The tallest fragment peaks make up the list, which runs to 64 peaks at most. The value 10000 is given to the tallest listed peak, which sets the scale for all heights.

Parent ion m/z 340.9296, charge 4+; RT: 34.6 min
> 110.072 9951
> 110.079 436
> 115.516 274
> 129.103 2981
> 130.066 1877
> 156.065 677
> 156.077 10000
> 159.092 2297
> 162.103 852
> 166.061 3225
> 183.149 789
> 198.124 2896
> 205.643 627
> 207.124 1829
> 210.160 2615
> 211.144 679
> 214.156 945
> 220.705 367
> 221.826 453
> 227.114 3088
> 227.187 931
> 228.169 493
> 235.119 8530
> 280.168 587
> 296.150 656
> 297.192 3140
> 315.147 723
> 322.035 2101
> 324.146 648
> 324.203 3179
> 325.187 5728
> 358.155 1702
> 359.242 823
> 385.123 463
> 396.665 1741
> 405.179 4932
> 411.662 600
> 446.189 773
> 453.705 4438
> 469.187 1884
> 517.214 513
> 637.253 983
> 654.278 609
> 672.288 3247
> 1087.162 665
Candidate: KVNIPHWQMAH
ID confidence: firm, 99%
Mods: none; Calculated monoisotopic mass: 1359.6870 Da; Error: +1.7 ppm; Cleavages seen: 7 of 10; From protein: Apoptosis-inducing factor 3 (AIFM3, Q96NN9); Protein positions: 480-490; Organism: Homo sapiens; Neutral mass: 1359.689 Da
Fragment annotation:
mz,ion
156.08,y1
110.07,H immonium
235.12,int PH
325.19,b3-NH3
405.18,y6^2
453.71,y7^2
672.29,y5
324.20,b3-H2O
227.11,y2
210.16,b2-H2O
159.09,W immonium
469.19,y4-NH3
207.12,int PH-CO
396.67,y6-NH3^2
358.16,y3
446.19,int WQM
315.15,int WQ
211.14,b2-NH3
296.15,int HW-CO
324.15,int HW
228.17,b2

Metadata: organism=Homo sapiens. The fragments were produced by HCD.